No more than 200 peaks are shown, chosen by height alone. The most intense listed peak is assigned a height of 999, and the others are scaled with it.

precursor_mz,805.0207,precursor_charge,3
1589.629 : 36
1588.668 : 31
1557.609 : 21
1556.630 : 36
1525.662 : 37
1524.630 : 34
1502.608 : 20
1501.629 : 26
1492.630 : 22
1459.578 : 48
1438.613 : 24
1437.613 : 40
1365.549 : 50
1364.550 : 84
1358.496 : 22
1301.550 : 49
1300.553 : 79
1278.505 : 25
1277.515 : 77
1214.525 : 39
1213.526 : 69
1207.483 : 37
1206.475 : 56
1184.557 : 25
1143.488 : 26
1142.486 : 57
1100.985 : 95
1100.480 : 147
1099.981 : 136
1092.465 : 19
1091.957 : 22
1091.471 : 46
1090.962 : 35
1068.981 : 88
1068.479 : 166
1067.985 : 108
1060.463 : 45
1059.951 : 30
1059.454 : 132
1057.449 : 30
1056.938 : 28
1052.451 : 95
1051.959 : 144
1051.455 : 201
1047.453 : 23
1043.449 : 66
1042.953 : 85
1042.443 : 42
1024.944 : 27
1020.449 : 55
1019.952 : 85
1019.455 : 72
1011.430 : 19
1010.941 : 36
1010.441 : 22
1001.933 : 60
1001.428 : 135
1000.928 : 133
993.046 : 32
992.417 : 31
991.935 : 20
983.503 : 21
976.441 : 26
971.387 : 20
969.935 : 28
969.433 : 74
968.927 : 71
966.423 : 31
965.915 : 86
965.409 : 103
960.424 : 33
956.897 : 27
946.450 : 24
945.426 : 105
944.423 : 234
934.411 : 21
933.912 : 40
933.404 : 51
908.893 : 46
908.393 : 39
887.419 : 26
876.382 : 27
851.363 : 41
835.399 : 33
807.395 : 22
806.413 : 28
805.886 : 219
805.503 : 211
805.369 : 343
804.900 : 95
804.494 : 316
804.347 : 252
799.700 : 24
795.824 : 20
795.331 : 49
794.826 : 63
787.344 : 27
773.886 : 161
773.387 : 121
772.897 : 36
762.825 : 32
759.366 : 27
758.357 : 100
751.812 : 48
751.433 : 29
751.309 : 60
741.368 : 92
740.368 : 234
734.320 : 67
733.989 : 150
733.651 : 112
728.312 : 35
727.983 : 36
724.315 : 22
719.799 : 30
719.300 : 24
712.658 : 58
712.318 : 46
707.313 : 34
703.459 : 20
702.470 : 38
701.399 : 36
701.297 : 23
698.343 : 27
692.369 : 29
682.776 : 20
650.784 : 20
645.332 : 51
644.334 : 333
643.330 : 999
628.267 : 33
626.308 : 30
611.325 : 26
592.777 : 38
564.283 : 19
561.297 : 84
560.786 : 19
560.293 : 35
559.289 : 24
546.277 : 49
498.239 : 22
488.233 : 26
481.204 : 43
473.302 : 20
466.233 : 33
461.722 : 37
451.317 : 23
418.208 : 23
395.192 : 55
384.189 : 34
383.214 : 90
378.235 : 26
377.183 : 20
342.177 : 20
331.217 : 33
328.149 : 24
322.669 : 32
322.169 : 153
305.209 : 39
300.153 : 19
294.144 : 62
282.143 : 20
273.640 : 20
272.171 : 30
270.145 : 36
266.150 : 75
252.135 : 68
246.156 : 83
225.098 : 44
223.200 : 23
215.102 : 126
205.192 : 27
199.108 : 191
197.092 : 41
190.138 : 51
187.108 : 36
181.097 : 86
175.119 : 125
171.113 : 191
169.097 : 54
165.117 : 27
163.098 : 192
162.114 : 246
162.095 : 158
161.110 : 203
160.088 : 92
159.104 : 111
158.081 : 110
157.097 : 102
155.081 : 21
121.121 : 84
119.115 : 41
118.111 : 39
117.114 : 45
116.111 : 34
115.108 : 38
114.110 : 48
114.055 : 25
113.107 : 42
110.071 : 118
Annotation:
110.071,Imm-H
113.107,tag reporter
114.110,tag reporter
115.108,tag reporter
116.111,tag reporter
117.114,tag reporter
118.111,tag reporter
119.115,tag reporter
121.121,tag reporter
171.113,int. TP-CO
175.119,y1
181.097,int. TP-H2O
187.108,a2
197.092,b2-H2O
199.108,int. TP
215.102,b2
225.098,int. SH
246.156,y2
252.135,int. PTA-H2O
270.145,int. PTA
273.640,y4++
282.143,int. TPT-H2O
294.144,b3-H2O
300.153,int. TPT
322.169,y5++
322.669,y5++ isotope
342.177,int. NNL
383.214,y3
384.189,int. PTAN
395.192,b4-H2O
466.233,b5-H2O
546.277,y4
626.308,y5-NH3
643.330,y5
644.334,y5 isotope
645.332,y5 2nd isotope
650.784,y12-CH4SO++
682.776,y12++
712.318,b7
733.651,y20+++
733.989,y20+++ isotope
734.320,y20+++ 2nd isotope
751.309,y13++
751.812,y13++ isotope
758.357,y6
759.366,y6 isotope
762.825,y14-CH4SO++
794.826,y14++
795.331,y14++ isotope
807.395,b8-H2O
851.363,y15++
908.393,y16++
908.893,y16++ isotope
933.404,y17-CH4SO++
933.912,y17-CH4SO++ isotope
934.411,y17-CH4SO++ 2nd isotope
944.423,y8
945.426,y8 isotope
956.897,y17-NH3++
965.409,y17++
965.915,y17++ isotope
966.423,y17++ 2nd isotope
968.927,y18-CH4SO++
969.433,y18-CH4SO++ isotope
969.935,y18-CH4SO++ 2nd isotope
992.417,y18-NH3++
1000.928,y18++
1001.428,y18++ isotope
1001.933,y18++ 2nd isotope
1019.455,y19-CH4SO++
1019.952,y19-CH4SO++ isotope
1020.449,y19-CH4SO++ 2nd isotope
1042.443,y19-H2O++
1042.953,y19-H2O++ isotope
1043.449,y19-H2O++ 2nd isotope
1051.455,y19++
1051.959,y19++ isotope
1059.454,y9
1060.463,y9 isotope
1067.985,y20-CH4SO++
1068.479,y20-CH4SO++ isotope
1068.981,y20-CH4SO++ 2nd isotope
1090.962,y20-H2O++
1091.471,y20-H2O++ isotope
1099.981,y20++
1100.480,y20++ isotope
1100.985,y20++ 2nd isotope
1142.486,y10-CH4SO
1143.488,y10-CH4SO isotope
1206.475,y10
1207.483,y10 isotope
1213.526,y11-CH4SO
1214.525,y11-CH4SO isotope
1277.515,y11
1300.553,y12-CH4SO
1301.550,y12-CH4SO isotope
1364.550,y12
1365.549,y12 isotope
1437.613,y13-CH4SO
1438.613,y13-CH4SO isotope
Match: [+42.0106]-ATPTANNLSHSAM[+15.9949]DGEDPYHAR (weak, 50%); or [+42.0106]-ATPTANNISHSAM[+15.9949]DGEDPYHAR (weak, 50%)
Neutral mass: 2412.040 Da

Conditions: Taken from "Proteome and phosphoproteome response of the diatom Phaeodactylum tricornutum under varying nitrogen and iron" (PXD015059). Biological source: Phaeodactylum tricornutum. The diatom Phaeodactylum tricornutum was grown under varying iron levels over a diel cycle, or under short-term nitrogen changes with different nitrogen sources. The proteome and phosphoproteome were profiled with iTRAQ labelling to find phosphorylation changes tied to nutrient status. The sample: material: cells. Peptides were generated by digestion with trypsin. Acquired on LTQ Orbitrap Velos.